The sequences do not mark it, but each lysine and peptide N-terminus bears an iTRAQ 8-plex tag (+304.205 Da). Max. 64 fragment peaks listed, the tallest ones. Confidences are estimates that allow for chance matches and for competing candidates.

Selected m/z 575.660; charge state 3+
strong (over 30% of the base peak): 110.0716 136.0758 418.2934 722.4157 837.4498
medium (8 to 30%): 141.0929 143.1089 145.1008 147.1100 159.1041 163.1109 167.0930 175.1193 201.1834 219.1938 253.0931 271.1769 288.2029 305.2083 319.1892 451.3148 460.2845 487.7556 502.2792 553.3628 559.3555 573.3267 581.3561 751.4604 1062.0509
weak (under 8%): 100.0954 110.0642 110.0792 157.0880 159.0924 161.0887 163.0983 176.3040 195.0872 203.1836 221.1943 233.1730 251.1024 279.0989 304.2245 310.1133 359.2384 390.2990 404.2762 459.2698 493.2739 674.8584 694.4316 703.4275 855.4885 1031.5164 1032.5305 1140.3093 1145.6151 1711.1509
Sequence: LYLGHN[Deamidated]YVTAIR (99%)
Modified residues: deamidation on N6
Elemental formula: C73[13C]7H125N20[15N]O21
Theoretical neutral mass: 1723.9564 Da
Cleavages seen: 11 of 11
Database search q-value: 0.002
Measured neutral mass: 1723.958 Da
Peak labels: 110.07 = H immonium; 136.08 = Y immonium; 167.09 = internal-GH-CO; 175.12 = y1; 195.09 = internal-GH; 253.09 = internal-HN[Deamidated]; 271.18 = y2-NH3; 288.20 = y2; 305.21 = tag ion; 310.11 = internal-GHN[Deamidated]; 359.24 = y3; 390.30 = a1; 418.29 = b1; 460.28 = y4; 487.76 = y8++; 493.27 = b6-H2O++; 502.28 = b6++; 553.36 = a2; 559.36 = y5; 581.36 = b2; 674.86 = b9-H2O++; 694.43 = b3; 722.42 = y6; 751.46 = b4; 837.45 = y7; 1031.52 = y9

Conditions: Experimental condition: organism: Mus musculus; strain: C57BL/6; material: circulating small extracellular vesicles from blood; extract: ultracentrifugation-purified small extracellular vesicles, tryptic peptides; diet: control diet and high fat diet samples mixed (iTRAQ). Protease for the digest: trypsin. The spectra were recorded on Q Exactive.